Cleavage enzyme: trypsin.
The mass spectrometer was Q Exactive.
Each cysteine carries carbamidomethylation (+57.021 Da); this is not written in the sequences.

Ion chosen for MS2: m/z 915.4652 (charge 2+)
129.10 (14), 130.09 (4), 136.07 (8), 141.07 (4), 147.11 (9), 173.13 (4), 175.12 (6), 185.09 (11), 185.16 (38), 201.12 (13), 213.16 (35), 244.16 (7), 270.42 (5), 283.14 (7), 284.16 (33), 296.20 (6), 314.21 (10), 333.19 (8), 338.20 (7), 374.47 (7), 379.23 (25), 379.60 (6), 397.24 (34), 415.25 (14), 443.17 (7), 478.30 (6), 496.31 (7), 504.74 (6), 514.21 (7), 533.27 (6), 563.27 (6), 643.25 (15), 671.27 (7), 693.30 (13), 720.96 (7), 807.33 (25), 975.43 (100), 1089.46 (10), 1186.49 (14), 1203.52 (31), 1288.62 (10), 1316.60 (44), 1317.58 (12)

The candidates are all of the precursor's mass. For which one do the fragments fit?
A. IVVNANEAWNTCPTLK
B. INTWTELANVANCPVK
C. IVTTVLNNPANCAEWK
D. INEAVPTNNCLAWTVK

C = IVTTVLNNPANCAEWK.

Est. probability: 99%
Peak assignments:
129.10: y1-H2O
130.09: y1-NH3
147.11: y1
173.13: int(VT-CO)
185.16: a2
201.12: int(VT)
213.16: b2
283.14: int(NPA)
296.20: b3-H2O
314.21: b3
333.19: y2
397.24: b4-H2O
415.25: b4
443.17: int(PANC)
496.31: b5-H2O
514.21: int(PANCA)
533.27: y4
643.25: int(PANCAE)
693.30: y5
975.43: y8
1089.46: y9
1186.49: y10-NH3
1203.52: y10
1316.60: y11